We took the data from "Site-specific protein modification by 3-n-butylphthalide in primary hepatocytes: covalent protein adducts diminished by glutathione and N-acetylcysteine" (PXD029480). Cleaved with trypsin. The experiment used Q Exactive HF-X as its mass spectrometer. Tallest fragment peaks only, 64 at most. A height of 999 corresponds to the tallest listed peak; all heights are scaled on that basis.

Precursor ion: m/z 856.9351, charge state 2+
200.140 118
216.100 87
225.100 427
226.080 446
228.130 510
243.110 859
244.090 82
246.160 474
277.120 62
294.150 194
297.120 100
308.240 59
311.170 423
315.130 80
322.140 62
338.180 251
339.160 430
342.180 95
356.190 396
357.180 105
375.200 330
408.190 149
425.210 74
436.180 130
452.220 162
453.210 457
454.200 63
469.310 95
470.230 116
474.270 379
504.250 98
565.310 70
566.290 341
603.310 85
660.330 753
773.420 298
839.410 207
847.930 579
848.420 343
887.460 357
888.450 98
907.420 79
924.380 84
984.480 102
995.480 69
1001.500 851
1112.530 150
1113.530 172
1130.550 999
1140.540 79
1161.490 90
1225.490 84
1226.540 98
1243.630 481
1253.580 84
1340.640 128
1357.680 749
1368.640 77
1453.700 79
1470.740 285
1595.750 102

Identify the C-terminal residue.
Arginine, R.

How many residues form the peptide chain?
Peptide length = 15 residues.

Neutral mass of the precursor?
1711.856 Da; that is (m/z − 1.00728) times 2.

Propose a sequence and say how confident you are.
QNINLENNLGEVEAR, probability 99%

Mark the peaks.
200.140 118 none
216.100 87 none
225.100 427 b2-H2O+
226.080 446 b2-NH3+
228.130 510 none
243.110 859 b2+
244.090 82 none
246.160 474 y2+
277.120 62 none
294.150 194 none
297.120 100 none
308.240 59 none
311.170 423 none
315.130 80 none
322.140 62 none
338.180 251 b3-H2O+
339.160 430 b3-NH3+
342.180 95 internal NIN
356.190 396 b3+
357.180 105 internal NLE
375.200 330 y3+
408.190 149 none
425.210 74 none
436.180 130 none
452.220 162 b4-H2O+
453.210 457 b4-NH3+
454.200 63 none
469.310 95 none
470.230 116 b4+
474.270 379 y4+
504.250 98 none
565.310 70 b5-H2O+
566.290 341 b5-NH3+
603.310 85 y5+
660.330 753 y6+
773.420 298 y7+
839.410 207 none
847.930 579 parent-H2O++
848.420 343 parent-NH3++
887.460 357 y8+
888.450 98 none
907.420 79 none
924.380 84 none
984.480 102 y9-NH3+
995.480 69 none
1001.500 851 y9+
1112.530 150 y10-H2O+
1113.530 172 y10-NH3+
1130.550 999 y10+
1140.540 79 none
1161.490 90 none
1225.490 84 none
1226.540 98 none
1243.630 481 y11+
1253.580 84 none
1340.640 128 y12-NH3+
1357.680 749 y12+
1368.640 77 none
1453.700 79 y13-NH3+
1470.740 285 y13+
1595.750 102 none

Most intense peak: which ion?
m/z 1130.550 is assigned as y10+, that is, the last 10 residues (ENNLGEVEAR), charge 1+.

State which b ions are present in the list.
b2, b3 and b4.